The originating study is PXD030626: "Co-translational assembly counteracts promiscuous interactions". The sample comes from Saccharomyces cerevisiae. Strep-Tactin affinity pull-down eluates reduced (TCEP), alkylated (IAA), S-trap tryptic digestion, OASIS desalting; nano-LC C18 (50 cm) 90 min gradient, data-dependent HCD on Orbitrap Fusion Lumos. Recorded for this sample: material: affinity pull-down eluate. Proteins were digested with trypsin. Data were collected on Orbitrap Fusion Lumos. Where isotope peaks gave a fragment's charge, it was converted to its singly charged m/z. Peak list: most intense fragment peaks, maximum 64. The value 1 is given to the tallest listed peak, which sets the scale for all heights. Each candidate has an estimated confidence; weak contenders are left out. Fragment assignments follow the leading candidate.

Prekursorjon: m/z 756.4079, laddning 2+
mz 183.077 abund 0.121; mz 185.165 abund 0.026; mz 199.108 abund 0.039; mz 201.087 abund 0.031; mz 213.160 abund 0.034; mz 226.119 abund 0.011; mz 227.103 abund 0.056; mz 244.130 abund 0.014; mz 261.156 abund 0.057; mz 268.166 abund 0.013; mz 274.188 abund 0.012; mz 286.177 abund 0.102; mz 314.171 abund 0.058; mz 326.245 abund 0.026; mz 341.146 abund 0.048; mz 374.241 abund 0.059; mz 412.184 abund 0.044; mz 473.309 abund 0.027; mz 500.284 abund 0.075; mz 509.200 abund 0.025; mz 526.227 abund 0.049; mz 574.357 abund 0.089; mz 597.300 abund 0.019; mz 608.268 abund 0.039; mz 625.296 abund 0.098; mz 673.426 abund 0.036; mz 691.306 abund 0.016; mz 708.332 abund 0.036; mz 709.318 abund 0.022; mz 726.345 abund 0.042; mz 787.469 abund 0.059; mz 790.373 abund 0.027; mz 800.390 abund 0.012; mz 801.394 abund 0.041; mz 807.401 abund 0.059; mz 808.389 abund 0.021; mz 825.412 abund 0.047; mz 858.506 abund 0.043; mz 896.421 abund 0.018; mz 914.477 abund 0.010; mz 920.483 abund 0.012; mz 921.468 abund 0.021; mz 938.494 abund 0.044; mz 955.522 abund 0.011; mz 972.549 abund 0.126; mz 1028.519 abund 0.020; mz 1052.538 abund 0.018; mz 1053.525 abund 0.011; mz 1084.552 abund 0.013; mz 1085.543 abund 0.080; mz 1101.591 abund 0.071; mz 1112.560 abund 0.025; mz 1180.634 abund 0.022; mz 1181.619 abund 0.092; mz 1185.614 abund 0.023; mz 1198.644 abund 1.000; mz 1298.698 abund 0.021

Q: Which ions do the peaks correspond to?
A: b2-H2O 183.077; VL-CO internal 185.165; PE-CO internal 199.108; b2 201.087; VL internal 213.160; PE internal 227.103; y2-NH3 244.130; y2 261.156; a3 286.177; b3 314.171; PEN internal 341.146; y3 374.241; PENA internal 412.184; y4 473.309; PENAN internal 526.227; y5 574.357; PENANV internal 625.296; y6 673.426; y7 787.469; y8 858.506; y9-NH3 955.522; y9 972.549; y10 1101.591; y11-H2O 1180.634; y11-NH3 1181.619; y11 1198.644

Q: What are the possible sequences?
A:
1. [Acetyl]-SAIPENANVTVLNK, very strong

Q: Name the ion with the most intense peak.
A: The peak at m/z 1198.644 comes from y11, that is, the last 11 residues (PENANVTVLNK), charge 1+.

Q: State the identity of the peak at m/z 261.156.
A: Assignment for m/z 261.156: y2, i.e. the last 2 residues (NK), charge 1+.

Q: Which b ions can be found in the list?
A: b2 and b3.